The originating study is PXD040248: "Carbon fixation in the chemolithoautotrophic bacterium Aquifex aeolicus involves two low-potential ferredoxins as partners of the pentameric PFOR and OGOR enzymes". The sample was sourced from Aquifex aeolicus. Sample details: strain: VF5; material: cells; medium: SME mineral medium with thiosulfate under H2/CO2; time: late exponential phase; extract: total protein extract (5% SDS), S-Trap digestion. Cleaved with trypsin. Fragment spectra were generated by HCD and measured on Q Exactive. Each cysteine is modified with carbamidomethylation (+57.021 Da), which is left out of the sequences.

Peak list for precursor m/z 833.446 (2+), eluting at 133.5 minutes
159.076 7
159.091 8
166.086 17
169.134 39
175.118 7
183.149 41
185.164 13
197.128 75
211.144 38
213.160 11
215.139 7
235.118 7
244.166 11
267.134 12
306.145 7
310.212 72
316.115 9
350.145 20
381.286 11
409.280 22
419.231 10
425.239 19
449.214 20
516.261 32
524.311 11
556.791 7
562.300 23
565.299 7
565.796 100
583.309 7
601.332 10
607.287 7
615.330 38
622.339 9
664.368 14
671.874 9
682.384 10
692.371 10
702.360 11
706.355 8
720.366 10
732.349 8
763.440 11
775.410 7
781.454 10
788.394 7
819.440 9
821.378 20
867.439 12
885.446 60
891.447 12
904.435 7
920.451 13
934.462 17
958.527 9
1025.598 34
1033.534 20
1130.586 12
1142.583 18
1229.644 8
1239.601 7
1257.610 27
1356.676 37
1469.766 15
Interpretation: VPIVDGTVPHDVIGTF (confident)
Mods: none
Chemical formula: C77H120N18O23
Matched intensity: 75%
Backbone bonds with an ion: 12 of 15
Source protein: Small ribosomal subunit protein uS5 (rpsE, O67563)
Measured neutral mass: 1664.877 Da
Peptide ends: one end was not made by the enzyme
Order not fixed by the main ion series: V1-P2, G6-T7, H10-D11
Identified fragments: y1 (166.086), y2 (267.134), y7 (788.394), y8 (885.446), y11 (1142.583), y12 (1257.610), y13 (1356.676), y14 (1469.766), b2 (197.128), b3 (310.212), b4 (409.280), b5 (524.311), b7 (682.384), b8 (781.454), b11 (1130.586), b11++ (565.796), b12 (1229.644), b12++ (615.330), b13++ (671.874), y3-H2O (306.145), y4-H2O (419.231), y8-H2O (867.439), y12-H2O (1239.601), b7-H2O (664.368), b8-H2O (763.440), b11-H2O++ (556.791), a2 (169.134), a4 (381.286), internal GT (159.076), internal PI-CO (183.149), internal IV-CO (185.164), internal PI (211.144), internal IV (213.160), internal PH (235.118), internal PHD (350.145), internal PIVD (425.239), internal VPHD (449.214), internal PHDVI (562.300), internal PIVDGT (583.309)